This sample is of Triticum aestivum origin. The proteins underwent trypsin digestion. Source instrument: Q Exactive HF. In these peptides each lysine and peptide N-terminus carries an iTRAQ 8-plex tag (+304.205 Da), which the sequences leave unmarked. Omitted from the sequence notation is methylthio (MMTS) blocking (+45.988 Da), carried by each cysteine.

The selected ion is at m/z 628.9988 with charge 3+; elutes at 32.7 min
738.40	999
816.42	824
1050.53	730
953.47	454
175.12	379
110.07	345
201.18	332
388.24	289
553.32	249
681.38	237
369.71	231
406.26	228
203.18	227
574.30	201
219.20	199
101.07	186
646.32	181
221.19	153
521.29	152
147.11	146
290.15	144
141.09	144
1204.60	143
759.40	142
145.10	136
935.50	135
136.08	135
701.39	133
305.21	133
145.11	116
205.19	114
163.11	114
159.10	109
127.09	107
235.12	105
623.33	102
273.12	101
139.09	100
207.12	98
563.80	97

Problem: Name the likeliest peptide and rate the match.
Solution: TFQGPPHGIQVERD (prob. 99%)

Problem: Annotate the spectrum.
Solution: imm. Q 101.07 | imm. H 110.07 | int PH-CO 207.12 | int PH 235.12 | y2-NH3 273.12 | y2 290.15 | b1 406.26 | b2 553.32 | b8 2+ 563.80 | y10 2+ 574.30 | precursor-NH3 3+ 623.33 | y5 646.32 | b3 681.38 | b4 738.40 | y6 759.40 | y7 816.42 | y8 953.47 | y9 1050.53 | y11 1204.60

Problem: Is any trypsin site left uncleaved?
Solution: The count is 1, after R13.

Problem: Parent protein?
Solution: Ribulose bisphosphate carboxylase large chain (rbcL, P11383), residues 147 to 160; number of other genes with the same peptide: 15.

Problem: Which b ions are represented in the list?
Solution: b1, b2, b3, b4 and b8.